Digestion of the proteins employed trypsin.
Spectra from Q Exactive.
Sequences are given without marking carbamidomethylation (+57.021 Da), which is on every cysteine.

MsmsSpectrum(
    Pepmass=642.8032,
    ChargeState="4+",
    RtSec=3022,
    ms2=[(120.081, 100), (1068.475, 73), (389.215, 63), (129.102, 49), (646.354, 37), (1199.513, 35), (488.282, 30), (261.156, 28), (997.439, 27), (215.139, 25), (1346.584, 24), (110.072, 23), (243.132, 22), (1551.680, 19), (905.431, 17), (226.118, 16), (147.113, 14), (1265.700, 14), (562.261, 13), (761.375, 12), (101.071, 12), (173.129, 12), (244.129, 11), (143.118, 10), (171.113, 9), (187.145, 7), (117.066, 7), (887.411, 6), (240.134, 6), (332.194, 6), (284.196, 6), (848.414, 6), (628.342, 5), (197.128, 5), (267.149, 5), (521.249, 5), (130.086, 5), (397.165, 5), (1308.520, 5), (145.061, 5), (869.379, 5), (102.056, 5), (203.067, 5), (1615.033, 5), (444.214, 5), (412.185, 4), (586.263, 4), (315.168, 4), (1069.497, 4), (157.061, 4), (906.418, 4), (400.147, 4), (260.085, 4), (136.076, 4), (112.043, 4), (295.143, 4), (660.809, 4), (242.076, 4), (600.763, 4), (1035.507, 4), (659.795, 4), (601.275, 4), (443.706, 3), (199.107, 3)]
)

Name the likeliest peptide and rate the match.
1. LEDKDMHQAMFFGLGSDGTVGANK (99%)

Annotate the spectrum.
  120.081 F immonium
  1068.475 b9
  389.215 y4
  129.102 y1-H2O
  646.354 y7
  1199.513 b10
  488.282 y5
  261.156 y2
  997.439 b8
  215.139 a2
  1346.584 b11
  110.072 H immonium
  243.132 b2
  905.431 y10
  147.113 y1
  761.375 y8
  101.071 Q immonium
  244.129 y2-NH3
  143.118 internal-GL-CO
  171.113 internal-GL
  117.066 internal-GS-CO
  887.411 y10-H2O
  332.194 y3
  848.414 y9
  628.342 y7-H2O
  267.149 internal-FF-CO
  130.086 y1-NH3
  397.165 internal-MHQ
  145.061 internal-GS
  869.379 b7
  102.056 E immonium
  203.067 internal-SD
  444.214 y10-H2O++
  315.168 y3-NH3
  260.085 internal-GSD
  295.143 internal-FF
  242.076 internal-GSD-H2O
  601.275 b5

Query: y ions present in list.
y1, y2, y3, y4, y5, y7, y8, y9 and y10.